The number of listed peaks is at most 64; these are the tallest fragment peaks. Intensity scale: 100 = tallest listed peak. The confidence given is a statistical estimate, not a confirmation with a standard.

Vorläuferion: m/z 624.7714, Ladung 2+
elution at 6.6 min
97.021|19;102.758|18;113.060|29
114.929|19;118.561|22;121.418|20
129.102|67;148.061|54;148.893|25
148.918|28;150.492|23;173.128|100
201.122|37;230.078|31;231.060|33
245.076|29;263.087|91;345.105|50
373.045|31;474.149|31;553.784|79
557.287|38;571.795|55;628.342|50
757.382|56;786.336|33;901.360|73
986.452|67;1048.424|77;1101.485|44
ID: SLKGGNAEGGDDE
ID confidence: highly likely
Mods: none | Intensity explained: 56% | Bonds covered: 5 of 12 | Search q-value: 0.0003 | Protein: Ribosomal protein RPS9 (TGRH88_062360, A0A7J6JUT1) | Residues: 176-188 | Taxon: Toxoplasma gondii | Observed mass: 1247.528 Da | Residues whose order the peaks leave open: S1-L2, K3-A7, G9-D11
Assignments: 148.061 y1, 263.087 y2, 1048.424 y11, 201.122 b2, 628.342 b7, 757.382 b8, 986.452 b11, 1101.485 b12, 245.076 y2-H2O, 474.149 y5-H2O, 173.128 a2, 230.078 int GGD, 231.060 int DD, 345.105 int GGDD

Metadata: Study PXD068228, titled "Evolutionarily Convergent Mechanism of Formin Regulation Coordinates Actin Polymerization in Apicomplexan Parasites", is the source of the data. Taxon: Toxoplasma gondii ME49. Recorded for this sample: strain: ME49; extract: in-gel tryptic digest. The protease here was trypsin. The measurements were made on Orbitrap Eclipse.